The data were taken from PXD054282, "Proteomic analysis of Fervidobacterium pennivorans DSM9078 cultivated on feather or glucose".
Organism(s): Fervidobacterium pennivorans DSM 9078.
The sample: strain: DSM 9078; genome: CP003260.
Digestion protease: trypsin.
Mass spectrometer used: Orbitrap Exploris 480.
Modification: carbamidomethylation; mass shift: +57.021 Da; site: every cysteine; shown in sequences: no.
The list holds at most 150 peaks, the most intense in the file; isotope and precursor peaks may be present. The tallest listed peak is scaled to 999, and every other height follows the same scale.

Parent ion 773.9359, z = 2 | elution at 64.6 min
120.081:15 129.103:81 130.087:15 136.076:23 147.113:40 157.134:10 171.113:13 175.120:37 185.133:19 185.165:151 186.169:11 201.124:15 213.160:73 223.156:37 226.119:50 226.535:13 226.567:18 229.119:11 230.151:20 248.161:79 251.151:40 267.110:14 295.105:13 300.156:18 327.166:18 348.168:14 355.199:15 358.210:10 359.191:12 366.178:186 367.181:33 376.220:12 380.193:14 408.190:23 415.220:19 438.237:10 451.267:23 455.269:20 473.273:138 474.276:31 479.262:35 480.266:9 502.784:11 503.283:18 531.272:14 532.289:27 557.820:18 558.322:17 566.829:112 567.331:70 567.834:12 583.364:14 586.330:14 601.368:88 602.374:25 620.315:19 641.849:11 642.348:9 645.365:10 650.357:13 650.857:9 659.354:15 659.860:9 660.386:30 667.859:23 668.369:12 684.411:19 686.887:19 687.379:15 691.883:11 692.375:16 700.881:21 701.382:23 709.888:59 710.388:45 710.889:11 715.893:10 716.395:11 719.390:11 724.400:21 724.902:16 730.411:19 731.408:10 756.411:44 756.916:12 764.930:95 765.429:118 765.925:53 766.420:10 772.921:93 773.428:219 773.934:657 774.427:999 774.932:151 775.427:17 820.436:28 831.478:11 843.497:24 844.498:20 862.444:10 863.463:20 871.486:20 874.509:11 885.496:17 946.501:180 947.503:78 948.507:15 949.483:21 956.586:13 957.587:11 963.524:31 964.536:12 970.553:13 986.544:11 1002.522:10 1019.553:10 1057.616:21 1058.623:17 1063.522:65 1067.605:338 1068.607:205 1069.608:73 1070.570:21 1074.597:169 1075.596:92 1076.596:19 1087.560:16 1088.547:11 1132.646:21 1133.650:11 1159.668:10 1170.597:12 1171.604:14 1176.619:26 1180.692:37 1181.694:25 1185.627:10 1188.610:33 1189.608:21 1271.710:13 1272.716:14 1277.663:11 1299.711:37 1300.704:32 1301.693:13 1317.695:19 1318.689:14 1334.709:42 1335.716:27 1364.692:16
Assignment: VLSDIRFDKPQTK
Conf.: very high, 99%
Modifications: none
Elemental formula: C69H115N19O21
Monoisotopic mass: 1545.8515 Da
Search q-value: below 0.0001
Protein match: Large ribosomal subunit protein uL4 (rplD, H9UD96)
Residues: 125-137
Taxon: Fervidobacterium pennivorans
Measured neutral mass: 1545.857 Da
Cleavage: one end was not made by the enzyme
Fragment ions: 120.081: imm F, 129.103: y1-H2O, 130.087: y1-NH3, 147.113: y1, 185.165: a2, 186.169: a2 M+1, 201.124: internal LS, 213.160: b2, 226.119: internal PQ, 229.119: internal DI, 230.151: y2-H2O, 248.161: y2, 327.166: internal PQT, 358.210: y3-H2O, 359.191: y3-NH3, 376.220: y3, 415.220: b4, 473.273: y4, 474.276: y4 M+1, 532.289: internal DIRF, 557.820: y9-H2O^2, 558.322: y9-H2O^2 M+1, 566.829: y9^2, 567.331: y9^2 M+1, 567.834: y9^2 M+2, 583.364: y5-H2O, 586.330: b10^2, 601.368: y5, 602.374: y5 M+1, 641.849: b11-NH3^2, 642.348: b11-NH3^2 M+1, 650.357: b11^2, 650.857: b11^2 M+1, 667.859: y11^2, 684.411: b6, 691.883: b12-H2O^2, 692.375: b12-NH3^2, 700.881: b12^2, 701.382: b12^2 M+1, 715.893: y12-NH3^2, 716.395: y6, 724.400: y12^2, 724.902: y12^2 M+1, 764.930: parent-H2O^2, 765.429: parent-NH3^2, 765.925: parent-NH3^2 M+1, 766.420: parent-NH3^2 M+2, 773.934: parent^2, 831.478: b7, 863.463: y7, 946.501: b8, 947.503: b8 M+1, 948.507: b8 M+2, 1074.597: b9, 1075.596: b9 M+1, 1076.596: b9 M+2, 1132.646: y9, 1133.650: y9 M+1, 1271.710: a11, 1272.716: a11 M+1, 1299.711: b11, 1300.704: b11 M+1, 1317.695: y11-NH3, 1318.689: y11-NH3 M+1, 1334.709: y11, 1335.716: y11 M+1